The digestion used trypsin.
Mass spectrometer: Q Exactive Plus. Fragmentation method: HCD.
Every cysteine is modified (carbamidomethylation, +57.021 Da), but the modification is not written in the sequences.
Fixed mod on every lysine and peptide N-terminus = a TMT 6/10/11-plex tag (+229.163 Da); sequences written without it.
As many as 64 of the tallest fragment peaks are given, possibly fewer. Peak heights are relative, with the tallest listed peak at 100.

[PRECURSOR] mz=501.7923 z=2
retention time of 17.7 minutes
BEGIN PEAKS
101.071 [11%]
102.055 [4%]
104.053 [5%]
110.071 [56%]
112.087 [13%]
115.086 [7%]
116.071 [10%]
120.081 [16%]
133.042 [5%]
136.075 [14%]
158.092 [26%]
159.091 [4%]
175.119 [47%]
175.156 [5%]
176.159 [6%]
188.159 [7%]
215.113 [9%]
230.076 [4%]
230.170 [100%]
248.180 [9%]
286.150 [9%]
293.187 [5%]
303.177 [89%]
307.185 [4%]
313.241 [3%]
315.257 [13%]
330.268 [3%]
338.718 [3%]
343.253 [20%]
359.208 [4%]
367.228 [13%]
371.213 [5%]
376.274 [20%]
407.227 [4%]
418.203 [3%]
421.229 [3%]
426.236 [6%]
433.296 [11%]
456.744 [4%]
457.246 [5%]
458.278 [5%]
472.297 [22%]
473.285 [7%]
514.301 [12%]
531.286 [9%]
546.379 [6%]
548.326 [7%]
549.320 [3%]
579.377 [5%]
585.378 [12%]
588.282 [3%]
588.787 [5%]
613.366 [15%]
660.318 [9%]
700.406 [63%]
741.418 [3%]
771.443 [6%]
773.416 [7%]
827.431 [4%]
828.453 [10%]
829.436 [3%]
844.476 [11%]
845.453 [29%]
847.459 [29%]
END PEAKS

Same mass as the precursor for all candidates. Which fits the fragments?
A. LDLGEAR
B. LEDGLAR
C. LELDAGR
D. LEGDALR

Option C.

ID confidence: almost certain
Ion assignments: imm(E) (102.055) | imm(R-NH3) (112.087) | y1-NH3 (158.092) | y1 (175.119) | y2-NH3 (215.113) | tag ion (230.170) | y3-NH3 (286.150) | y3 (303.177) | a1 (315.257) | b1 (343.253) | y4 (418.203) | b2 (472.297) | y5 (531.286) | b3 (585.378) | b4 (700.406) | b5 (771.443)